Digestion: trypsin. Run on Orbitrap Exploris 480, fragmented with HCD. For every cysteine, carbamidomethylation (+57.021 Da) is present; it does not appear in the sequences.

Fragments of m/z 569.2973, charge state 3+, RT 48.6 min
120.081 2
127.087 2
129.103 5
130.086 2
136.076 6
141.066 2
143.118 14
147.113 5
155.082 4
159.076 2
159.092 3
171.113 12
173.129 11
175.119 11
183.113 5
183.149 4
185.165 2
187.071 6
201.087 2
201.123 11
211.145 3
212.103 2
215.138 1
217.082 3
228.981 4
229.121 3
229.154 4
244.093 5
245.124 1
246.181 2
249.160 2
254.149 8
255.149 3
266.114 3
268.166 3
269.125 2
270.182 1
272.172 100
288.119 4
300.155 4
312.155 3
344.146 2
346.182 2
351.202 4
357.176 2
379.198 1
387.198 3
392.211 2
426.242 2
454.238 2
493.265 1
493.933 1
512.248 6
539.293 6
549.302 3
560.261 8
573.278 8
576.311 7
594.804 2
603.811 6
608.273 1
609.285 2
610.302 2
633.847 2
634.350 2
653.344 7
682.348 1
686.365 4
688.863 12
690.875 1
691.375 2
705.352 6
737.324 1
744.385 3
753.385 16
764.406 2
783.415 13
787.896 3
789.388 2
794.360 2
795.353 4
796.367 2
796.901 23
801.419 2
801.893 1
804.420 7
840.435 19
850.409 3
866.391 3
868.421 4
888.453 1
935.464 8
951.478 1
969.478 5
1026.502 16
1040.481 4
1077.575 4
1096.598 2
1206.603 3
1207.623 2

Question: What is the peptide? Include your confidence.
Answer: {"LSEAVEK[+14.0157]MVESNLSR": "90%"}

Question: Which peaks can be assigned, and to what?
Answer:
ion	m/z
y14++	796.901
y13++	753.385
y12++	688.863
y1	175.119
b2	201.123
a2	173.129
y8	935.464
y5	576.311
y11++	653.344
y7	804.420
y9++	539.293
y6	705.352
y10++	603.811
b2-H2O	183.113
SEA internal	288.119
EAV internal	300.155
y9	1077.575
b3-H2O	312.155
y13-H2O++	744.385
y14-H2O++	787.896
y10-H2O++	594.804
y2-NH3	245.124

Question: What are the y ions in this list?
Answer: y1, y5, y6, y7, y8, y9, y10, y11, y12, y13 and y14.

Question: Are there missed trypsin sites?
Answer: The peptide contains none.

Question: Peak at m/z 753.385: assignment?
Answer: That peak, m/z 753.385, is y13++: the last 13 residues (EAVEKMVESNLSR), charge 2+.

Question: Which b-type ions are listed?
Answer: b2.